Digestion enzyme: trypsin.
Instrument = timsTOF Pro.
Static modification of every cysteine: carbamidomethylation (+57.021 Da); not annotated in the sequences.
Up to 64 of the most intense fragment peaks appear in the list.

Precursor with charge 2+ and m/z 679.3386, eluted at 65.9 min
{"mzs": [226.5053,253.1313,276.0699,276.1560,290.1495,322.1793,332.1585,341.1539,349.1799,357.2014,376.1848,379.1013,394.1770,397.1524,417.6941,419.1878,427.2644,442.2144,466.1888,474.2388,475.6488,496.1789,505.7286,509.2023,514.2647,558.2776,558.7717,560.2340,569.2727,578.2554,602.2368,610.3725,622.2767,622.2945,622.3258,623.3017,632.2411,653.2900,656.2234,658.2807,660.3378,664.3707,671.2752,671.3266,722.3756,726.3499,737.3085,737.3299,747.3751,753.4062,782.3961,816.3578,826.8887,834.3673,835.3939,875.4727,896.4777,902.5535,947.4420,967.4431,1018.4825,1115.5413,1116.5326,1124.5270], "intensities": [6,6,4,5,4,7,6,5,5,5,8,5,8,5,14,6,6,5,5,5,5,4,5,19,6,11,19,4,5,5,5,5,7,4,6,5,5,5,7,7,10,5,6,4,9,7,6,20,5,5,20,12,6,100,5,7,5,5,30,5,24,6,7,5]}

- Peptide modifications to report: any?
  No reportable modification.

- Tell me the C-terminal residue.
  Residue: lysine (K).

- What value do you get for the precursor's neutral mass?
  The m/z less the proton mass (1.00728), all multiplied by 2, is 1356.663 Da.

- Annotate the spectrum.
  y3 +CSK at 394.1770 | y4 +D at 509.2023 | y5 +L at 622.2945 | y6 +D at 737.3085 | y7 +P at 834.3673 | y7 2+ at 417.6941 | y8 +L at 947.4420 | y9 +A at 1018.4825 | y10 +P at 1115.5413 | y10 2+ at 558.2776 | b10 at 1124.5270 | y7-H2O at 816.3578 | b3-H2O at 322.1793

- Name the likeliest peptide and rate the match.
  ELPALPDLDCSK - 99%